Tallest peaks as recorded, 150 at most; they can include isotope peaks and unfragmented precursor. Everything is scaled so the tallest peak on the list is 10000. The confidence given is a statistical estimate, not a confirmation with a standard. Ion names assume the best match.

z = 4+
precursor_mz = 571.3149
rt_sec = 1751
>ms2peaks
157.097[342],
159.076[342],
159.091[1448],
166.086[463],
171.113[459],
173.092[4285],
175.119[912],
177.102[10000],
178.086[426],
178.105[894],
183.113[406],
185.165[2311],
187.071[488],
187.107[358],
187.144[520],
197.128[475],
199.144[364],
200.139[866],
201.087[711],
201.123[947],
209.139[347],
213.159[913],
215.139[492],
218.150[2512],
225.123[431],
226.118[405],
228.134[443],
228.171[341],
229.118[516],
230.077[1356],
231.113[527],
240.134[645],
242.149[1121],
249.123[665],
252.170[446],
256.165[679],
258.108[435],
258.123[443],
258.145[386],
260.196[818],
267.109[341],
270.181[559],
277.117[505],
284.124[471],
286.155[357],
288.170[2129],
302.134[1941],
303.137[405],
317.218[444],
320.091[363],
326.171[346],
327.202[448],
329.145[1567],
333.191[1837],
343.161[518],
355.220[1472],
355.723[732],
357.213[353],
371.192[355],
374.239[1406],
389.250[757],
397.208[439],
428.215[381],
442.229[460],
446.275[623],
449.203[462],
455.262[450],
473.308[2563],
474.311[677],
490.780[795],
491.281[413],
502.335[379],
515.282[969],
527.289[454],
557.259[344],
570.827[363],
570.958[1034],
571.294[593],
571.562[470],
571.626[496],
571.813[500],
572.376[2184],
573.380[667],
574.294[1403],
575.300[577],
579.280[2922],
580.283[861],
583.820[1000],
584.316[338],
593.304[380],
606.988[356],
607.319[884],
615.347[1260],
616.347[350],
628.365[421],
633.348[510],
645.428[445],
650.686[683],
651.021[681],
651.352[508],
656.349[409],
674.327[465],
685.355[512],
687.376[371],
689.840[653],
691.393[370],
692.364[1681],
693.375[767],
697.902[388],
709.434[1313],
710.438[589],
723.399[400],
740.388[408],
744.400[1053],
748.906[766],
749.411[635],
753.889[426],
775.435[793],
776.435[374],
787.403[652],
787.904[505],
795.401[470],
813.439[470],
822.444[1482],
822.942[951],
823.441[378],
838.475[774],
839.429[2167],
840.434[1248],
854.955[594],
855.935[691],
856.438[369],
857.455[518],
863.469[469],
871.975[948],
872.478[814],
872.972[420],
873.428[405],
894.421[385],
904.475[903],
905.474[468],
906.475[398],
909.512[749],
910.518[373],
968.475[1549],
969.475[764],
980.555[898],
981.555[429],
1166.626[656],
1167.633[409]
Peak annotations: 218.150 y2, 317.218 y3, 374.239 y4, 473.308 y5, 709.434 y7, 355.220 y7++, 838.475 y8, 909.512 y9, 455.262 y9++, 980.555 y10, 490.780 y10++, 1166.626 y11, 583.820 y11++, 633.348 y12++, 527.289 y15+++, 854.955 y16++, 650.686 y18+++, 693.375 y19+++, 333.191 b2, 446.275 b3, 787.403 b13++, 855.935 b14++, 200.139 y2-H2O, 201.123 y2-NH3, 357.213 y4-NH3, 177.102 a1, 228.134 int GVA, 256.165 int VVG, 327.202 int VGVA, 371.192 int LQE, 428.215 int LQEG, 159.091 imm. W, 178.105 a1 isotope, 355.723 y7++ isotope, 474.311 y5 isotope, 491.281 y10++ isotope, 651.021 y18+++ isotope, 651.352 y18+++ 2nd isotope, 710.438 y7 isotope, 787.904 b13++ isotope, 856.438 b14++ isotope, 910.518 y9 isotope, 981.555 y10 isotope, 1167.633 y11 isotope
Plausible peptides:
1. [+57.0215]-FKLQEGEKVWAAEHVVGVAK (60%)
2. FK[+57.0215]LQEGEKVWAAEHVVGVAK (25%)
Same sequence; the site is what is uncertain.

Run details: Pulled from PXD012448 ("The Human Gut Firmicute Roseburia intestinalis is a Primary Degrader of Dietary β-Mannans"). Material from Roseburia intestinalis L1-82 was analysed. Sample details: strain: L1-82; genome: PRJNA30005; medium: YCFA with 0.5% glucose; time: mid-exponential phase. Proteins were digested with trypsin. Note that the data were acquired on Q Exactive with HCD fragmentation.